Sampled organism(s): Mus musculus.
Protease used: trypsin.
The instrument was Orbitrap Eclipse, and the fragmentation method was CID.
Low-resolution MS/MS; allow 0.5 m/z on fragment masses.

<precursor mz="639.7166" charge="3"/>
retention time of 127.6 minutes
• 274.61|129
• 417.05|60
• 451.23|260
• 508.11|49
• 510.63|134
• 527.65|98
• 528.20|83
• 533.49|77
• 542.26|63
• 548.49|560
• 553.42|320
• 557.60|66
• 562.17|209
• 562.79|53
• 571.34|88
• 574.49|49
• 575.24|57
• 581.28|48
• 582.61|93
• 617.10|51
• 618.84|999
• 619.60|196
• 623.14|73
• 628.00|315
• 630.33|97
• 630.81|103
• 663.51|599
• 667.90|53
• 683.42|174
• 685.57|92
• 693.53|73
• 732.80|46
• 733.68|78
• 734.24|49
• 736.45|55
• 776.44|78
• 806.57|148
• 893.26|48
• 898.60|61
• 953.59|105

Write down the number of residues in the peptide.
A total of 11 residues.

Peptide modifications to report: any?
Yes, this peptide carries a TMTpro tag on the N-terminus and a TMTpro tag on K11.

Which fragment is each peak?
{"451.23": "y(1)", "548.49": "y(2)", "274.61": "y(2)^2", "663.51": "y(3)", "776.44": "y(4)", "693.53": "b(3)", "806.57": "b(4)", "953.59": "b(5)", "527.65": "b(6)^2", "571.34": "b(7)^2", "628.00": "b(8)^2", "685.57": "b(9)^2", "734.24": "b(10)^2", "618.84": "b(8)-18^2"}

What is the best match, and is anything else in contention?
[+304.2071]-LQFIFTSIDPK[+304.2071] (0.99)

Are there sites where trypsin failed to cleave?
No, none.